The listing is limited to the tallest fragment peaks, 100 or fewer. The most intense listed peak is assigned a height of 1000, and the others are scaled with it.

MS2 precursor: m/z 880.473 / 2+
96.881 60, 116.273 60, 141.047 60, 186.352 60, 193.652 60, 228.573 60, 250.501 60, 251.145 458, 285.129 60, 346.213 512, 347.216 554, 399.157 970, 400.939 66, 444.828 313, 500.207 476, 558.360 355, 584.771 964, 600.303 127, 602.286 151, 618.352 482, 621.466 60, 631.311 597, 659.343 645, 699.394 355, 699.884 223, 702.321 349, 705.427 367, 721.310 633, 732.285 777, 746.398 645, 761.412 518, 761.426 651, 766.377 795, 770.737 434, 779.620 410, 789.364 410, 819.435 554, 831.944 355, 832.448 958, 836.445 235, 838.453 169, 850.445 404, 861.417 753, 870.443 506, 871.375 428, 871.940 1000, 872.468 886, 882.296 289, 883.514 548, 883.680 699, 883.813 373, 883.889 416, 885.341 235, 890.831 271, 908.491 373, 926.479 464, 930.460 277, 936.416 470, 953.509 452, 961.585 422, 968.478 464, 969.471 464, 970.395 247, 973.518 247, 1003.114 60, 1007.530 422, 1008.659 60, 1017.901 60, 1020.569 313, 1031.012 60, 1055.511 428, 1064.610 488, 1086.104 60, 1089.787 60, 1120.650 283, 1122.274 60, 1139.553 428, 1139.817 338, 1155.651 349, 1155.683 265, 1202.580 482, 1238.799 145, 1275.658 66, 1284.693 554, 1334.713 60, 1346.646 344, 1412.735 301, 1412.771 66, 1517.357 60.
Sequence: not identified

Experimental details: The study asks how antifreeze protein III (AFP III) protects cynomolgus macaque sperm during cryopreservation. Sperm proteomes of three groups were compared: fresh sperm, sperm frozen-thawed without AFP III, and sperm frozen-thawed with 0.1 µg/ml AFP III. Sample details: organism: Macaca fascicularis; material: sperm. Enzyme: trypsin. Which instrument? timsTOF Pro.